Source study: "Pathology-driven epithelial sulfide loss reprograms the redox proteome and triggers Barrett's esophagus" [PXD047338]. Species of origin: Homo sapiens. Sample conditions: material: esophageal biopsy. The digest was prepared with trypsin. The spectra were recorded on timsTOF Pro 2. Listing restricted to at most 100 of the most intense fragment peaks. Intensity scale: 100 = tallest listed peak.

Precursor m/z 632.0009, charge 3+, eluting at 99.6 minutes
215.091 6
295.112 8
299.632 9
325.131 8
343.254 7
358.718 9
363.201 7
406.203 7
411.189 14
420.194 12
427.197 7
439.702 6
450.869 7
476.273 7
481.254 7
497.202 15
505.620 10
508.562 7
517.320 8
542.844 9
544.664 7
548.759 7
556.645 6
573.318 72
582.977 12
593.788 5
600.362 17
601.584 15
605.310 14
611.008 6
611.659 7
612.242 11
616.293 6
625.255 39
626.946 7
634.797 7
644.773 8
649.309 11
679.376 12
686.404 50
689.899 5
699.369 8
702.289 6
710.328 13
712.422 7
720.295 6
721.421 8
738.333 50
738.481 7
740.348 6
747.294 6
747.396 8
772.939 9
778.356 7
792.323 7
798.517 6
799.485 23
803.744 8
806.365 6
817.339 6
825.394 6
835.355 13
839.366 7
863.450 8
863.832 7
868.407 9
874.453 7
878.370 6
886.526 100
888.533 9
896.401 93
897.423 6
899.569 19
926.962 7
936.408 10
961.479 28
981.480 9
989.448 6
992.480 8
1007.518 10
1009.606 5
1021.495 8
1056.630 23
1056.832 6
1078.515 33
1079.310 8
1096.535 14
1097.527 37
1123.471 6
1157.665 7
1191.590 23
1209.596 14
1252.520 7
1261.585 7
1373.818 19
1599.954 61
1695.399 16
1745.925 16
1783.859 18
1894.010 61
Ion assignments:
798.517  y8+
899.569  y9+ +T
542.844  y11++ +GK
600.362  y12++ +N(deam)
721.421  y14++ +EL
295.112  b2+ +FM(ox)
548.759  b10++
1209.596  b11+ +L
712.422  y14-H2O++
792.323  b7-H2O+
1191.590  b11-H2O+
1894.010  p+
Shortlist:
1. FM(ox)GTELN(deam)GKTLGILGLGR - 45%